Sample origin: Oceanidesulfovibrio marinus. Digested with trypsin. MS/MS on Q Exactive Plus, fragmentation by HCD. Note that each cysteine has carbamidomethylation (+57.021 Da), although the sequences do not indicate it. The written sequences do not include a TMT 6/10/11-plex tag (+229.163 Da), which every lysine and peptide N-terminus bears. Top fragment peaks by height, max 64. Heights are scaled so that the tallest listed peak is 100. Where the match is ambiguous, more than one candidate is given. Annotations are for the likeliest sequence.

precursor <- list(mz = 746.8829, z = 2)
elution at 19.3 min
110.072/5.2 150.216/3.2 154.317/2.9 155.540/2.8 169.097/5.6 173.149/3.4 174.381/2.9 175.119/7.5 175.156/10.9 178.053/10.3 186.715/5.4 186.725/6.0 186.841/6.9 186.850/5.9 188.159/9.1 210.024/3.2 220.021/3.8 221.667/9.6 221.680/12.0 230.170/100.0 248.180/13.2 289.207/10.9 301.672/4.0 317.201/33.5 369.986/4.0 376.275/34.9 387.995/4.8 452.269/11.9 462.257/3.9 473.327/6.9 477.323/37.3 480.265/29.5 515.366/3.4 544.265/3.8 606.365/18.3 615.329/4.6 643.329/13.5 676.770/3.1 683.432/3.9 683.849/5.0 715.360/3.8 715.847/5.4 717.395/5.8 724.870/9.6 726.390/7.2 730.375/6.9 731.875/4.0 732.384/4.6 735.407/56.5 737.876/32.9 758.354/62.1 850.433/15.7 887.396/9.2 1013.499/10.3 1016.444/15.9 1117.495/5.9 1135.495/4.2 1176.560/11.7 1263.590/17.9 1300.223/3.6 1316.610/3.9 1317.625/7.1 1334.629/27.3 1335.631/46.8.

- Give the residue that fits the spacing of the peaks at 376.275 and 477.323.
  Here the gap is 101.048, a match for threonine (T) with its residue mass of 101.048.

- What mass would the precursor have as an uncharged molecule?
  Computed: 1491.751 Da. Method: (m/z − 1.00728) × 2.

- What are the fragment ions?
  376.28: y1 +K; 477.32: y2 +T; 606.37: y3 +E; 735.41: y4 +E; 850.43: y5 +D; 1013.50: y6 +Y; 1176.56: y7 +Y; 317.20: b1 +S; 480.27: b2 +Y; 643.33: b3 +Y; 758.35: b4 +D; 887.40: b5 +E; 1016.44: b6 +E; 1117.50: b7 +T; 717.40: y4-H2O; 462.26: b2-H2O; 289.21: a1; 452.27: a2; 615.33: a3; 737.88: p-H2O^2+; 230.17: whole tag

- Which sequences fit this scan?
  SYYDEETK
ID confidence: confident

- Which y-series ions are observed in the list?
  y1, y2, y3, y4, y5, y6 and y7.

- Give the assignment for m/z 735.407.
  The identity of the m/z 735.407 peak is y4: the last 4 residues (EETK), charge 1+.

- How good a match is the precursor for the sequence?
  Calc. m/z 746.8822, error +0.9 ppm.

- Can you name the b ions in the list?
  b1, b2, b3, b4, b5, b6 and b7.